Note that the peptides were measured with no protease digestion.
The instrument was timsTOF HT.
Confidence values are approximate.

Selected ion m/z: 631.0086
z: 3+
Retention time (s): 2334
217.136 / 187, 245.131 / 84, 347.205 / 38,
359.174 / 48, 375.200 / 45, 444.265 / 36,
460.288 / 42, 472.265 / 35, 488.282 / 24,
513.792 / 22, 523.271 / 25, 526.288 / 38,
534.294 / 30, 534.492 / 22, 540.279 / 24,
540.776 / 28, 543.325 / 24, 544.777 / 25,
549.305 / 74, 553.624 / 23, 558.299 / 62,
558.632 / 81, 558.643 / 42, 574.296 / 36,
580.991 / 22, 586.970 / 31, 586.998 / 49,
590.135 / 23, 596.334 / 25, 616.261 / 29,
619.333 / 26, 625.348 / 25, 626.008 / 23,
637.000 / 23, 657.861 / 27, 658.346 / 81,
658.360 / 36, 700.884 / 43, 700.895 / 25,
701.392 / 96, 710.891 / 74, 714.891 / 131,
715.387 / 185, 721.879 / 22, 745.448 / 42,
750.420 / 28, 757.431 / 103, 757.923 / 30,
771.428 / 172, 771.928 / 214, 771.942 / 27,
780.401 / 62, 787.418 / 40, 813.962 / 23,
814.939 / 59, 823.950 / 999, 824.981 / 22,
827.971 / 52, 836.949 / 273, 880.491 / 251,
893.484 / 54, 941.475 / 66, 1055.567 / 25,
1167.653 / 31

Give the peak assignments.
745.448 -> y7 | 823.950 -> y15^2 | 880.491 -> y16^2 | 245.131 -> b2 | 359.174 -> b4 | 472.265 -> b5 | 619.333 -> b6 | 780.401 -> b14^2 | 836.949 -> b15^2 | 893.484 -> b16^2 | 701.392 -> y12-H2O^2 | 757.923 -> y13-H2O^2 | 814.939 -> y15-H2O^2 | 721.879 -> b13-H2O^2 | 217.136 -> a2 | 444.265 -> a5 | 375.200 -> internal GGLF

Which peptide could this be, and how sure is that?
1) MIGGLFIYNHKGEVLIS	99%

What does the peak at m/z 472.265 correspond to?
At m/z 472.265: b5, corresponding to the first 5 residues (MIGGL), charge 1+.